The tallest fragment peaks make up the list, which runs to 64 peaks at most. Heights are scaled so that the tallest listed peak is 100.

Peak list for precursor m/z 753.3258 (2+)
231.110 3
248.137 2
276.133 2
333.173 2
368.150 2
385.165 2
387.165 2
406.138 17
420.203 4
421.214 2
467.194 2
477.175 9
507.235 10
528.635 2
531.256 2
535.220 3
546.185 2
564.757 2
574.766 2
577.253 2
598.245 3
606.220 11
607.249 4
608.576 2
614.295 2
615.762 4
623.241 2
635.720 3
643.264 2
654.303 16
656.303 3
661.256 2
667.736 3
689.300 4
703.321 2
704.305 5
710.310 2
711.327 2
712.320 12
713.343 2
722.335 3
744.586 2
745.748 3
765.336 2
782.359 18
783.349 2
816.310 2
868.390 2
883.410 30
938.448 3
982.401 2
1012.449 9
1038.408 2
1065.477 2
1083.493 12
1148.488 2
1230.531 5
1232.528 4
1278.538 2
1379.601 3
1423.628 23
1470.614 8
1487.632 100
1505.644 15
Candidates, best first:
1. QFM(+15.99)AETQFSSGEK (confidence 0.99)
Monoisotopic mass: 1504.6504 Da
Share of listed intensity explained: 44%
Bond coverage: 10 of 12
Source protein: Caprin-1 (CAPRIN1, Q1LZB6)
Location: 296-308
Taxon: Bos taurus
Assigned peaks: 248.137 (a2), 276.133 (b2), 333.173 (y3), 406.138 (b3-NH3), 420.203 (y4), 477.175 (b4-NH3), 507.235 (y5), 606.220 (b5-NH3), 607.249 (y11-NH3++), 615.762 (y11++), 623.241 (b5), 654.303 (y6), 689.300 (y12++), 765.336 (y7-NH3), 782.359 (y7), 883.410 (y8), 982.401 (b8-NH3), 1012.449 (y9), 1065.477 (y10-H2O), 1083.493 (y10), 1230.531 (y11), 1505.644 (prec)

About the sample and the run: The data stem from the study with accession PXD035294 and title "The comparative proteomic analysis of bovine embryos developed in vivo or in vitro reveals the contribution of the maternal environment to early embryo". Species: Bos taurus. Protein cleavage by trypsin. Measurements were performed with timsTOF as the instrument.